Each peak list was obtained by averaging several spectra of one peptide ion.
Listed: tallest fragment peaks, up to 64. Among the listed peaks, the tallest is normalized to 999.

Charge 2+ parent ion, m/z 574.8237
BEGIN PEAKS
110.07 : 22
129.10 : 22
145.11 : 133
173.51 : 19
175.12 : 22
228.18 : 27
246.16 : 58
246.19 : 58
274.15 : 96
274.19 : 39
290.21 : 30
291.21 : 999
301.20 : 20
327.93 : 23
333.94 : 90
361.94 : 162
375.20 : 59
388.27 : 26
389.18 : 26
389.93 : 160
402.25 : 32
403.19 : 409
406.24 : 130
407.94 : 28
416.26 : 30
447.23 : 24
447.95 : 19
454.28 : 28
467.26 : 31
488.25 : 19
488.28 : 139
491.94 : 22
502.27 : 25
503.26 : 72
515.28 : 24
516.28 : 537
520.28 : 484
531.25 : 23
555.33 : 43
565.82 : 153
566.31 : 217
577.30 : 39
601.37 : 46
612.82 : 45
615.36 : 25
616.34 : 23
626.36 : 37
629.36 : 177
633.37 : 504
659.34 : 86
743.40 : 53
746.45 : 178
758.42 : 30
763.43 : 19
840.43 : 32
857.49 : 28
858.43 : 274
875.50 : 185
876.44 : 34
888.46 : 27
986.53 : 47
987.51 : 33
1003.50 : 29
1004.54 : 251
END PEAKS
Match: (itraq4)-EEIINDK(itraq4)
Match probability: 0.99
Other candidates: n/a
Molecular formula: C44[13C]6H85N11[15N]2O17 | Intensity explained: 75% | Residues the ladder does not order: none
Assignments:
m/z 291.21: y1
m/z 406.24: y2
m/z 520.28: y3
m/z 633.37: y4
m/z 746.45: y5
m/z 875.50: y6
m/z 274.15: b1
m/z 403.19: b2
m/z 516.28: b3
m/z 629.36: b4
m/z 743.40: b5
m/z 858.43: b6
m/z 274.19: y1-NH3
m/z 502.27: y3-H2O
m/z 503.26: y3-NH3
m/z 615.36: y4-H2O
m/z 616.34: y4-NH3
m/z 857.49: y6-H2O
m/z 840.43: b6-H2O
m/z 246.16: a1
m/z 375.20: a2
m/z 488.28: a3
m/z 601.37: a4
m/z 565.82: parent-H2O(2+)
m/z 566.31: parent-NH3(2+)
m/z 145.11: intact tag

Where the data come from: The sample was obtained from Plasmodium falciparum. The peptide ions were fragmented by HCD.